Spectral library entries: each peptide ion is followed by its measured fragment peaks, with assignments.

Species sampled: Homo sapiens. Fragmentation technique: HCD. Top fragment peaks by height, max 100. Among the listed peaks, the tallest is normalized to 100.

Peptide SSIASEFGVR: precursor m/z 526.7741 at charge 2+
110.0721 3
120.0814 9 Imm-F
129.0665 4
129.1028 10
130.0869 5
136.0761 14
143.1182 3
147.0768 7 a2
147.1134 7
155.1180 1
157.0613 3 b2-H2O
157.1342 6 IA-CO internal
159.0772 3 AS internal
159.0918 1
166.9657 4
171.1127 4
171.1502 2
173.1289 7 SI-CO internal
175.0719 11 b2
175.1197 15 y1
183.1133 2 SI-H2O internal
183.1499 2
185.1293 6 IA internal
199.1806 4
201.1241 12 SI internal
211.1079 1
213.9928 10
223.1077 3
229.1181 3
232.0037 6
235.1439 6
241.0044 2
242.0005 6
242.1504 3
243.1346 1
244.9994 2
249.1606 3
255.0198 25
256.0031 5
256.9987 6
263.1399 5
270.1454 28 b3-H2O
272.1618 1 SIA internal
273.0302 7
283.1405 2
284.0099 7
288.1565 12 b3
288.2038 2
294.1819 1
314.1826 1 y3-NH3
324.1926 2
331.2087 7 y3
359.1936 3 b4
423.2607 2
430.7381 1 y8-H2O++
441.9771 3
453.9781 6
455.9693 23
460.7400 3
461.2479 4 y4-NH3
465.9633 12
468.9803 6
472.2759 3
477.2429 7
478.2797 20 y4
478.9765 8
479.9685 8
480.9634 7
486.2122 2
494.7182 3
495.9889 4
496.9285 1
496.9960 22
497.9797 2
507.9761 12
509.9917 2
517.7814 3
576.3127 4
600.3383 15
607.3217 16 y5
653.3722 1
665.3825 3
676.3446 3 y6-H2O
694.3531 69 y6
701.3895 1
713.4218 3
747.3840 9 y7-H2O
748.3743 4
761.4357 2
765.3907 100 y7
780.4123 4
781.4255 1
789.4818 5
826.5043 4
857.3727 3
878.4756 16 y8
881.4728 1
891.4988 3
920.4725 3
938.4843 9
ID confidence: 0.99

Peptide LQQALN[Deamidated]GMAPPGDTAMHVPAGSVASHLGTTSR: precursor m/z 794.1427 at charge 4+
110.0715 4 Imm-H
113.8077 1
115.7428 1
117.6254 1
129.1017 2
129.8465 1
131.1177 12
138.8855 2
141.1024 3 AP-CO internal
147.1114 2
155.0810 4 PG internal
163.7187 2
169.0965 3 AP internal
172.1069 4 QA-CO internal
200.1025 16 QA internal
225.1222 5 b2-NH3
226.1183 2 PAG internal
239.5986 2
242.1496 35 b2
255.0182 2
257.1237 5 QQ internal
259.0736 3
268.1627 2
286.1365 3
294.9524 17
296.1589 3
299.1336 4
304.0944 10 N[Deamidated]GM internal
311.1355 5
313.1869 17 QAL internal
347.1360 5
353.1809 3 b3-NH3
356.1556 10
367.1598 4 PPGD internal
370.2093 25 b3
375.1329 13 N[Deamidated]GMA internal
386.2076 4 y7++
396.2247 4
404.1772 10
424.2192 10 b4-NH3
441.2441 27 b4
453.7106 4
460.2224 3
461.3764 3
464.2482 3 y4
465.2455 5 y9++
468.2057 4 PPGDT internal
479.2677 3
488.2184 4
496.9956 3
505.2360 3
521.2640 16 y5
526.3351 3 a5
554.3300 5 b5
564.2790 4
634.3506 10 y6
647.7724 4
652.0561 3
661.8436 4 y14-H2O++
670.2869 5
670.8494 52 y14++
687.3130 3
717.0176 11 y22+++
720.8856 4
729.8438 5
743.3623 3
743.6992 10
749.3703 100 y23+++
771.4069 4 y7
773.0514 16 y24+++
784.8506 10
788.9177 4 y16++
795.8958 3
807.3474 5
809.3531 4
858.4398 12 y8
874.0687 4 y27+++
874.4125 10
875.0768 4
906.4116 19
911.7711 6 y28+++
929.4818 11 y9
930.4647 3
940.4712 6 y19++
1026.4883 5 y21++
1074.4028 5
1075.0272 25 y22++
1114.5437 4 b23-NH3++
1115.5411 5
1123.5531 72 y23++
1159.0784 5 y24++
1159.5674 12
1172.6232 4 y12
1175.4526 10
1311.1249 12
1340.6929 45 y14
1342.7145 8
ID confidence: 0.98

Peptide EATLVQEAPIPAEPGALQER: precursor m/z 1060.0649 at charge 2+
101.0720 9 Imm-Q
110.0723 7
115.0876 3
120.0818 13
129.1031 11
130.0872 3
136.0766 17
143.1188 3
147.1136 14
159.0928 6
169.0980 3 AP internal
169.1345 3
173.0934 2 a2
173.1294 3
175.1200 19 y1
183.1140 3
183.1507 5
185.1660 5 LV-CO internal
186.0779 3
186.0885 6
187.1090 3
187.1454 3 TL-CO internal
197.1295 6 TL-H2O internal
201.0882 8 b2
201.1245 10
204.0880 3
212.1042 5
213.0881 2
213.1612 7 LV internal
215.1405 11 TL internal
226.1200 3 PGA internal
227.1041 3 EP internal
228.1357 8 VQ internal
229.1194 8
230.1148 3 QE-CO internal
231.0988 7
244.0940 2
244.1665 11
246.1578 3
258.1097 10 QE internal
268.1667 2
284.1252 11 b3-H2O
296.1993 2
298.1420 3 EAP internal
298.1778 3
302.1368 14 b3
302.7210 3
329.1477 11 QEA internal
329.1940 8
339.1692 8 VQE-H2O internal
343.1653 3
357.1795 6 VQE internal
369.2162 5
383.1962 2
387.2259 3 a4
397.2101 21 b4-H2O
411.2273 3 EAPI internal
415.2209 9 b4
428.2185 5 VQEA internal
432.2220 3 y3
452.2540 9
486.2957 3 a5
496.2781 13 b5-H2O
514.2903 7 b5
539.2858 3
551.3218 3
604.2704 2
642.3490 6 b6
649.3705 2
728.3702 3
739.9124 6
743.4146 14
753.3826 5 b7-H2O
770.4208 38 y7
814.4512 3
824.4214 9 b8-H2O
842.4283 7 b8
899.4721 6 y8
1013.5318 6
1067.5554 64 y10
1122.5806 5
1143.6088 7
1218.5604 6
1237.5757 3
1273.6333 6
1277.6945 100 y12
1348.7358 32 y13
1350.7065 3
1351.6565 2
1353.7382 3
1459.7422 3
1477.7729 15 y14
1482.6705 5
1488.6924 3
1588.7959 6 y15-NH3
1592.8491 23
1605.8374 16 y15
1606.8329 17 y15 isotope
1650.8469 11
1704.8903 6 y16
ID confidence: 0.99